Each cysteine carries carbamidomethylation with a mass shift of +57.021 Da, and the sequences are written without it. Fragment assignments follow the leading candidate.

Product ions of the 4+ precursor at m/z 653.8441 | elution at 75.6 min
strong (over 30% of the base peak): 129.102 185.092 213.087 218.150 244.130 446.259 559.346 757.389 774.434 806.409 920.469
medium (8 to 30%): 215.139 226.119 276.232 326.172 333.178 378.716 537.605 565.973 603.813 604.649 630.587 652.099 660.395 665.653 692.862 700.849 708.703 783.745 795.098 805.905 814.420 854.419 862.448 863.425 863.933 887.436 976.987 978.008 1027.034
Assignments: 185.092 [a2], 213.087 [b2], 215.139 [int(TL)], 218.150 [y2], 244.130 [int(DK)], 326.172 [b3], 333.178 [y3], 378.716 [y7-H2O++], 446.259 [y4], 559.346 [y5], 660.395 [y6], 774.434 [y7], 806.409 [b14++], 854.419 [b15-H2O++], 863.425 [b15++], 976.987 [b17++]
Best hit: DPIENEEDRKKAVSNINTLLDKA
Confidence in the match: probable
Modified residues: none
Explained intensity: 46%
Bond coverage: 10 of 22
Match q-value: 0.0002
Observed mass: 2611.347 Da
Residues whose order the peaks leave open: D1-P2, E4-S14, K22-A23

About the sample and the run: Proteins were proteolysed with Asp-N. Spectra were recorded on Orbitrap Exploris 480 using HCD fragmentation.